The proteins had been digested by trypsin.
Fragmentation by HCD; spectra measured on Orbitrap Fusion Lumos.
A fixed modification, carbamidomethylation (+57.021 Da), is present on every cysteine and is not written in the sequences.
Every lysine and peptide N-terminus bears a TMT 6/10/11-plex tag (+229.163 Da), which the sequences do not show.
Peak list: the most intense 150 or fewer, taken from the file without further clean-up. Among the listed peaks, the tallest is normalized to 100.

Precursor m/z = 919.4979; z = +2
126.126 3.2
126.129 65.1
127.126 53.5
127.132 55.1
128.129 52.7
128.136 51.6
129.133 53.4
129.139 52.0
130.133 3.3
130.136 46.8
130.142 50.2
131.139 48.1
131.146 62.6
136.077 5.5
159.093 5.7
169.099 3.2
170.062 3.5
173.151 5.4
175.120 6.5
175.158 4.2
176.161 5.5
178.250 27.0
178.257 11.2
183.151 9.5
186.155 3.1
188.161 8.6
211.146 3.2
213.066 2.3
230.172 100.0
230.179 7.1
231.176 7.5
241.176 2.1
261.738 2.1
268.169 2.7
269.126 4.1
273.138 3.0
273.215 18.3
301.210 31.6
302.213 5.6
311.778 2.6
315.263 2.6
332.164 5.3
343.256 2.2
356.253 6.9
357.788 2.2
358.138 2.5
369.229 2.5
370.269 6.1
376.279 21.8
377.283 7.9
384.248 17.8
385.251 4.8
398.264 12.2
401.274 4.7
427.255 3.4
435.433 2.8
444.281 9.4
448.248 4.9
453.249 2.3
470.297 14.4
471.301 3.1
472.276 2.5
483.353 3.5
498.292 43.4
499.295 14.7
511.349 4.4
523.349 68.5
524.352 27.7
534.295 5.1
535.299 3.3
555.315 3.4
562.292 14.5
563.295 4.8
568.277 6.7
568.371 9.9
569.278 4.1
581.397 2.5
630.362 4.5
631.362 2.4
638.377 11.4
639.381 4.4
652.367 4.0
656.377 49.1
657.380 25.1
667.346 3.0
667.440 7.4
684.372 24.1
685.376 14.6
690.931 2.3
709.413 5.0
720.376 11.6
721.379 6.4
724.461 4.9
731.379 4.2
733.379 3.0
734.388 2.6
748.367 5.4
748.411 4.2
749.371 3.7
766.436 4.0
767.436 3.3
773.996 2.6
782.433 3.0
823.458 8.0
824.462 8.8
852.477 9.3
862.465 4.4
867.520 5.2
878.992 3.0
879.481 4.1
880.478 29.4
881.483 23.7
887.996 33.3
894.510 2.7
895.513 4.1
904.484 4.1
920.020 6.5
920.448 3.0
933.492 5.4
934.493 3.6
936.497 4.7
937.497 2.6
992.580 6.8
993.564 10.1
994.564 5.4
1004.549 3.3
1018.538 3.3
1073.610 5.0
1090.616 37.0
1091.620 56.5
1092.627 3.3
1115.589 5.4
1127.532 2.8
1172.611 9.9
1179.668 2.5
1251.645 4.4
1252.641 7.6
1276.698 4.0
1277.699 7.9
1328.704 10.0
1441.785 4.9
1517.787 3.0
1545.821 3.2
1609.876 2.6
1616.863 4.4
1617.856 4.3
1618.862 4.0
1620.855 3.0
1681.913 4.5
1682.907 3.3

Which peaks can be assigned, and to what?
126.126 is reporter ion | 126.129 is reporter ion | 127.126 is reporter ion | 127.132 is reporter ion | 128.129 is reporter ion | 128.136 is reporter ion | 129.133 is reporter ion | 129.139 is reporter ion | 130.133 is reporter ion | 130.136 is reporter ion | 130.142 is reporter ion | 131.139 is reporter ion | 131.146 is reporter ion | 159.093 is W immonium | 230.172 is intact tag | 231.176 is intact tag M+1 | 268.169 is PIG internal | 273.215 is a1 | 301.210 is b1 | 302.213 is b1 M+1 | 376.279 is y1 | 377.283 is y1 M+1 | 384.248 is b2-CH4SO | 385.251 is b2-CH4SO M+1 | 448.248 is b2 | 453.249 is PIGGGA internal | 498.292 is b3-CH4SO | 499.295 is b3-CH4SO M+1 | 523.349 is y2 | 524.352 is y2 M+1 | 534.295 is a3 | 535.299 is a3 M+1 | 562.292 is b3 | 563.295 is b3 M+1 | 638.377 is y3 | 639.381 is y3 M+1 | 684.372 is b4-CH4SO | 685.376 is b4-CH4SO M+1 | 709.413 is y4 | 720.376 is a4 | 721.379 is a4 M+1 | 748.367 is b4 | 749.371 is b4 M+1 | 766.436 is y5 | 767.436 is y5 M+1 | 823.458 is y6 | 862.465 is y7-H2O | 880.478 is y7 | 881.483 is y7 M+1 | 894.510 is b6-CH4SO | 993.564 is y8 | 994.564 is y8 M+1 | 1090.616 is y9 | 1251.645 is b11-CH4SO | 1276.698 is y10

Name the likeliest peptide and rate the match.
{"AM[+15.9949]NWPIGGGADFK": "firm, 99%"}

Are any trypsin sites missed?
There are none.

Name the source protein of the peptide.
Peptide chain release factor 3 (prfC, B8G1M0), residues 167 to 179.

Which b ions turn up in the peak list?
b1, b2, b3 and b4.

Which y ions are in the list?
y1, y2, y3, y4, y5, y6, y7, y8, y9 and y10.